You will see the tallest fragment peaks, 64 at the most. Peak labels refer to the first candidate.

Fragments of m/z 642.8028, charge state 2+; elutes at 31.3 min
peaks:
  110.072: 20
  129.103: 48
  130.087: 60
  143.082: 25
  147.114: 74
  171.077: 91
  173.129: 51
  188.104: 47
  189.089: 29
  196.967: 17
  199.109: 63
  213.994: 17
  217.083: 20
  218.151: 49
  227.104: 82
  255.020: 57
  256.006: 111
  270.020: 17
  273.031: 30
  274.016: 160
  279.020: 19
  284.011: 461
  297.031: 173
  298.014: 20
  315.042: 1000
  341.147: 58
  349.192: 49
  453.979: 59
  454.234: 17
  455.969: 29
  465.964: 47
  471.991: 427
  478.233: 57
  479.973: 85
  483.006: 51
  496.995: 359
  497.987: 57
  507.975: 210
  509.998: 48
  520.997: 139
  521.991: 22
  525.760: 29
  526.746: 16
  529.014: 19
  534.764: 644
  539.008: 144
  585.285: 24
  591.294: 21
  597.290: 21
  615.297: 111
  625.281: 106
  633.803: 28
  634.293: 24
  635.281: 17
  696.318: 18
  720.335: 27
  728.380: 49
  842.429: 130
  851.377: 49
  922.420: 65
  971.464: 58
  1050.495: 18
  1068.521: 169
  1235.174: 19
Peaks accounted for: 147.114 y(1), 218.151 y(2), 349.192 y(3), 478.233 y(4), 615.297 y(5), 728.380 y(6), 842.429 y(7), 971.464 y(8), 1068.521 y(9), 534.764 y(9)²⁺, 585.285 y(10)²⁺, 217.083 b(2), 129.103 y(1)-H2O, 130.087 y(1)-NH3, 597.290 y(5)-H2O, 525.760 y(9)-H2O²⁺, 189.089 a(2), 633.803 p-H2O²⁺, 634.293 p-NH3²⁺, 341.147 int PEN, 454.234 int PENL, 591.294 int PENLH, 720.335 int PENLHE, 110.072 immonium H
Putative IDs:
1. N[+0.9840]TPENLHEMAK (confident)
Theoretical neutral mass: 1283.5816 Da; Precursor error: +7.3 ppm; Bonds covered: 10 of 10; From protein: Endoribonuclease LACTB2 (LACTB2, Q53H82); Position in protein: 248-258; Species: Homo sapiens; Measured neutral mass: 1283.591 Da

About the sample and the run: Sample species: Homo sapiens. Protease for the digest: trypsin. These are HCD spectra.